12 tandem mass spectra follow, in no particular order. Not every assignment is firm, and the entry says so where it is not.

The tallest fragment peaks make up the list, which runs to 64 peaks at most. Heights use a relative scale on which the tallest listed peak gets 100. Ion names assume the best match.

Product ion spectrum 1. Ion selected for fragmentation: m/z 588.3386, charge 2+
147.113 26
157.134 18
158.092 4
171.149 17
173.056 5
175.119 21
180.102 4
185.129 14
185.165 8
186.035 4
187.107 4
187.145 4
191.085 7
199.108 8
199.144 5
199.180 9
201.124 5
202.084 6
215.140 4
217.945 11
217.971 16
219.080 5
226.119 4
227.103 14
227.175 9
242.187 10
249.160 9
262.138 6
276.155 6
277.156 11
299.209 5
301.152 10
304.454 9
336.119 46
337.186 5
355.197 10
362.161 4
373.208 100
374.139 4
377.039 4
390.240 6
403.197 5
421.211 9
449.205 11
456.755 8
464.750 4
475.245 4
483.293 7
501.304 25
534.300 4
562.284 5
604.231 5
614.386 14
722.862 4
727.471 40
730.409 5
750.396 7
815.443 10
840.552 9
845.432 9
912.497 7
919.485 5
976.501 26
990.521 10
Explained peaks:
147.113  y1
173.056  b2
199.108  int(PE-CO)
199.180  int(LL-CO)
227.103  int(PE)
227.175  int(LL)
242.187  int(LK)
249.160  int(YL-CO)
276.155  y2
277.156  int(YL)
336.119  b3
355.197  y3-H2O
373.208  y3
390.240  int(YLL)
421.211  a4
449.205  b4
483.293  y4-H2O
501.304  y4
562.284  b5
614.386  y5
727.471  y6
840.552  y7
Best hit: GDYLLLKPEK, 0.99
Theoretical neutral mass: 1174.6598 Da
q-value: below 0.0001

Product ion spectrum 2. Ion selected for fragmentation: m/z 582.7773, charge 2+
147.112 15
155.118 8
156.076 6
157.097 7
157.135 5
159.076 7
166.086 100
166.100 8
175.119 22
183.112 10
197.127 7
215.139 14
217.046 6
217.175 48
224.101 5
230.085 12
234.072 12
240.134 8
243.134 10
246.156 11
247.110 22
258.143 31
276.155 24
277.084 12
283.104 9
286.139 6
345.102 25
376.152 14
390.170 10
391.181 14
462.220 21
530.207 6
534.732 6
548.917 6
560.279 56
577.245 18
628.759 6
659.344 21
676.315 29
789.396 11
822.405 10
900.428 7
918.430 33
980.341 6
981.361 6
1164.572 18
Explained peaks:
147.112  y1
183.112  b2-CH4SO
247.110  b2
258.143  y2-H2O
276.155  y2
286.139  int(VDA)
376.152  b3
390.170  int(M[Oxidation]EI)
391.181  y3
462.220  y4
577.245  y5
676.315  y6
789.396  y7
900.428  y8-H2O
918.430  y8
Best hit: VM[Oxidation]EIVDADEK, 0.99
Theoretical neutral mass: 1163.5380 Da
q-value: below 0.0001

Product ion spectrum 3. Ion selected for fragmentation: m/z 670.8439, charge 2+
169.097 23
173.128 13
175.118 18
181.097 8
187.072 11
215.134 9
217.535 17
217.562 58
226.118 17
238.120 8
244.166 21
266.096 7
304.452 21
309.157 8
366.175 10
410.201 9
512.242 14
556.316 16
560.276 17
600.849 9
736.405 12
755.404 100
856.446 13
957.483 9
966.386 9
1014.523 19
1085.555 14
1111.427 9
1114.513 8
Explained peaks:
226.118  int(PAG)
238.120  b3-H2O
244.166  y2
309.157  b4-H2O
366.175  b5-H2O
512.242  int(PGASQA)
755.404  y8
856.446  y9
957.483  y10
1014.523  y11
1085.555  y12
Best hit: GTPAGTTPGASQAPK, 0.90
Theoretical neutral mass: 1339.6732 Da
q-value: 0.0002

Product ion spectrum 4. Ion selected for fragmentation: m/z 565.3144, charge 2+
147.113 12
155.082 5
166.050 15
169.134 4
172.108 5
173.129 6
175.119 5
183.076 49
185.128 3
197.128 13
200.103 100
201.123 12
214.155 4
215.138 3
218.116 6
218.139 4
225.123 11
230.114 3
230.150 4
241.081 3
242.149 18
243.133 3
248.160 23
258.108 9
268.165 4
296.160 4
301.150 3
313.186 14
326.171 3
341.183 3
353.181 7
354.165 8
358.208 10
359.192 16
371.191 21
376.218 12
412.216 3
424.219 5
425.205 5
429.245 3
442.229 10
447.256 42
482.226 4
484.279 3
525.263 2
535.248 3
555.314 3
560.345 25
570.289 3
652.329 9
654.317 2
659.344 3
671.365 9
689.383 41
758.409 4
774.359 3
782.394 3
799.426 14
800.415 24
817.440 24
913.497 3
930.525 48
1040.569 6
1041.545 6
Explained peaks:
147.113  y1
172.108  a2
183.076  b2-NH3
185.128  int(AL)
200.103  b2
214.155  int(LQ-CO)
230.114  int(QE-CO)
242.149  int(LQ)
258.108  int(QE)
296.160  b3-NH3
313.186  b3
353.181  int(LQE-H2O)
371.191  int(LQE)
424.219  b4-NH3
442.229  int(ALQE)
560.345  y5
570.289  b5
689.383  y6
799.426  y7-H2O
800.415  y7-NH3
817.440  y7
913.497  y8-NH3
930.525  y8
Best hit: QALQEEGKVK, 0.75 / something unlisted, 0.25

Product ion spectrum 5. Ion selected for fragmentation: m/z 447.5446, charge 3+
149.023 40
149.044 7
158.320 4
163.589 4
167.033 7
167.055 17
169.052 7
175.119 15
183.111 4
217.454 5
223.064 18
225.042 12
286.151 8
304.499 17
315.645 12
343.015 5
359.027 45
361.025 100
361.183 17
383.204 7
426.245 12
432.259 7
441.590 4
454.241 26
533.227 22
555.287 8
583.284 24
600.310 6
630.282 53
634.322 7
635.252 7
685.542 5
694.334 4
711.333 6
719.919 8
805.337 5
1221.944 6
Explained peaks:
175.119  y1
286.151  b2
315.645  y6++
361.183  y3
383.204  b3
426.245  a4
454.241  b4
533.227  y5
555.287  a5
583.284  b5
630.282  y6
Best hit: REPAEQPGDGER, 0.99
Theoretical neutral mass: 1339.6117 Da
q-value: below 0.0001

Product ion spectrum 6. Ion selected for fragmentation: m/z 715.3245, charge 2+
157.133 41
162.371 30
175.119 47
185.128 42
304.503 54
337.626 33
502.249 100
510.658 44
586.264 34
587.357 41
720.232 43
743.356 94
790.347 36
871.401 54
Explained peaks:
157.133  a2
185.128  b2
502.249  y4
743.356  y7
871.401  y9
Best hit: LADSGDGAGPSPEEK, 0.90
Theoretical neutral mass: 1428.6369 Da
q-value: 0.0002

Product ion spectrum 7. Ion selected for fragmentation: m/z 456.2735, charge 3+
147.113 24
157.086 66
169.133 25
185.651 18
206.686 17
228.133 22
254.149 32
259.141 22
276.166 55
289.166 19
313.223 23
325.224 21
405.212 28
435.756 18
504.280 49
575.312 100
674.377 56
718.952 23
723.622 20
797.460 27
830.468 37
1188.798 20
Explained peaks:
228.133  b3
254.149  int(PVG)
259.141  y2-NH3
276.166  y2
405.212  y3
504.280  y4
575.312  y5
674.377  y6
830.468  y8
Best hit: LGGIPVGVVAVETR, 0.99
Theoretical neutral mass: 1365.7980 Da
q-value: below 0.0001

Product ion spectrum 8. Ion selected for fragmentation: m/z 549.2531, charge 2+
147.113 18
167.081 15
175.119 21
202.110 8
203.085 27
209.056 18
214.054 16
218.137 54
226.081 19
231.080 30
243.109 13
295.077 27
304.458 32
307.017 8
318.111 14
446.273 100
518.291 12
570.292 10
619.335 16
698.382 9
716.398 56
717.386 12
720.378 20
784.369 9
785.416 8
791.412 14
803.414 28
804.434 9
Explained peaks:
147.113  y1
231.080  b2-CH4SO
295.077  b2
318.111  b3-CH4SO
518.291  y5
619.335  y6
698.382  y7-H2O
716.398  y7
785.416  y8-H2O
803.414  y8
Best hit: M[Oxidation]M[Oxidation]SPTGSNLK, 0.99
Theoretical neutral mass: 1096.4893 Da
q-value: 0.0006

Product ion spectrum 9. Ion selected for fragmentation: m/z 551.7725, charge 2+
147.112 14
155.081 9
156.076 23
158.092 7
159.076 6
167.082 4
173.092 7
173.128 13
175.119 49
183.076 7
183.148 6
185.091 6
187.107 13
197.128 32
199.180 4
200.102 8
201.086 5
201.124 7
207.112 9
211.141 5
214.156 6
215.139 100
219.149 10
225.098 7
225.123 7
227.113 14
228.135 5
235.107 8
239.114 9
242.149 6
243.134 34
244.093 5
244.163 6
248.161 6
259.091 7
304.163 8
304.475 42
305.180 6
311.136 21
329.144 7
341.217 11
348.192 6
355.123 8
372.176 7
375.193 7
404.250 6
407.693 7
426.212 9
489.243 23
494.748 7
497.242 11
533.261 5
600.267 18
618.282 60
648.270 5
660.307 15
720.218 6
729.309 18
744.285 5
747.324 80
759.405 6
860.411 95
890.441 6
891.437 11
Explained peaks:
158.092  y1-NH3
173.092  int(AE-CO)
175.119  y1
183.076  int(AE-H2O)
201.086  int(AE)
215.139  a2
225.123  b2-H2O
243.134  b2
244.093  int(EN)
259.091  int(EE)
304.163  y2
372.176  int(LEE)
375.193  y3
489.243  y4
600.267  y5-H2O
618.282  y5
729.309  y6-H2O
747.324  y6
860.411  y7
Best hit: EILEENAER, 0.99
Theoretical neutral mass: 1101.5302 Da
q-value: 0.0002

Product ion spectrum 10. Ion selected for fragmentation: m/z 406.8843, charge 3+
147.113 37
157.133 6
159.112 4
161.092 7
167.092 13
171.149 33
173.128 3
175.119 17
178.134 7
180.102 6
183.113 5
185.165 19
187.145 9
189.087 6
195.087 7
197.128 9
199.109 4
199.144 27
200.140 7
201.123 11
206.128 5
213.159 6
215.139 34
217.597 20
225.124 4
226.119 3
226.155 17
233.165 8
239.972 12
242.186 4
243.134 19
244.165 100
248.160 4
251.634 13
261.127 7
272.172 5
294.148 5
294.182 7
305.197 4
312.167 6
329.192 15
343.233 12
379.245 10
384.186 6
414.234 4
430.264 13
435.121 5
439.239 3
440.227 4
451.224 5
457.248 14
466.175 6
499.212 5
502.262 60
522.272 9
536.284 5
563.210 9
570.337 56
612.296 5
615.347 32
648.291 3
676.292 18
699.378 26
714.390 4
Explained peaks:
147.113  y1
199.109  b4-NH3++
226.155  y2-H2O
242.186  b2
244.165  y2
343.233  y3
414.234  b4
430.264  y4
612.296  b6-CH4SO
676.292  b6
Best hit: IKGDM[Oxidation]DISVPK, 0.99
Theoretical neutral mass: 1217.6326 Da
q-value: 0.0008

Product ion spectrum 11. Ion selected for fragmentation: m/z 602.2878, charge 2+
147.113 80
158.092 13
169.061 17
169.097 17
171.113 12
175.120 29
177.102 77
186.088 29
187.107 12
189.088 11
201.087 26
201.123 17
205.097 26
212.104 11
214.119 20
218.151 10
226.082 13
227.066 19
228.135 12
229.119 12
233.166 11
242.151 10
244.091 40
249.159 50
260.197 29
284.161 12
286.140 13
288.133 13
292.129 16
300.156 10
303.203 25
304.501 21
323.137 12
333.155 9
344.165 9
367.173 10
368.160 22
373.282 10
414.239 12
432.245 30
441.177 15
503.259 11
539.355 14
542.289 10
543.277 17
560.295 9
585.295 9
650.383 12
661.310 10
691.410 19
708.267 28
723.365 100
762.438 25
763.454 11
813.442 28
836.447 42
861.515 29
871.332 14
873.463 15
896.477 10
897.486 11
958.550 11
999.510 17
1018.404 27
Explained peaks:
147.113  y1
226.082  b2-H2O
227.066  b2-NH3
244.091  b2
260.197  y2
373.282  y3
650.383  y5
813.442  y6
Best hit: DQM[Oxidation]YYNLLK, 0.99
Theoretical neutral mass: 1202.5642 Da
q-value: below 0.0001

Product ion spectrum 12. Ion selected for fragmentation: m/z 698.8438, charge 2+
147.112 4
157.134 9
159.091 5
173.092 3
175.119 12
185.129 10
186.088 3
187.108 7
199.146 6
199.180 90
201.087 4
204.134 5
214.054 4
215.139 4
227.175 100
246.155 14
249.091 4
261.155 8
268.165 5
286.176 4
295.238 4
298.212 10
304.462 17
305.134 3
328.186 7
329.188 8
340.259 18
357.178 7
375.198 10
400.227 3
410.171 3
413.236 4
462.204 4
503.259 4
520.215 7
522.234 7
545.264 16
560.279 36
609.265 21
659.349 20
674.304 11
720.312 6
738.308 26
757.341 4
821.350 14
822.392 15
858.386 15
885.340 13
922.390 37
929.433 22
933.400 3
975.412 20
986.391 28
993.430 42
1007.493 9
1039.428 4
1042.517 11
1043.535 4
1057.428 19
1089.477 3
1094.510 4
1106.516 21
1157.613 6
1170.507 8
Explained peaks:
147.112  y1
157.134  int(LA-CO)
173.092  int(AT)
185.129  int(LA)
187.108  y2-NH3
199.180  a2
204.134  y2
227.175  b2
249.091  int(TM[Oxidation])
261.155  y3
268.165  int(LAT-H2O)
286.176  int(LAT)
298.212  int(LLA)
305.134  y6++
340.259  b3
375.198  y4
520.215  y10-H2O++
522.234  y5
545.264  y6-CH4SO
609.265  y6
674.304  y7-CH4SO
738.308  y7
821.350  y8-CH4SO
885.340  y8
922.390  y9-CH4SO
986.391  y9
993.430  y10-CH4SO
1057.428  y10
1106.516  y11-CH4SO
1170.507  y11
Best hit: LLLATM[Oxidation]ESM[Oxidation]NGGK, 0.99
Theoretical neutral mass: 1395.6738 Da
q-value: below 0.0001

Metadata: organism=Homo sapiens. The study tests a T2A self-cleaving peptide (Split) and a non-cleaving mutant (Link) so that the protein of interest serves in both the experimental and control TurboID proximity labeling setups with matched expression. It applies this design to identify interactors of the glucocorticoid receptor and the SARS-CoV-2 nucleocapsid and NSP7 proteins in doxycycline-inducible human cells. Digestion: trypsin. The data come from Q Exactive HF. Fragment m/z values are singly charged equivalents where a charge could be assigned, and as recorded otherwise.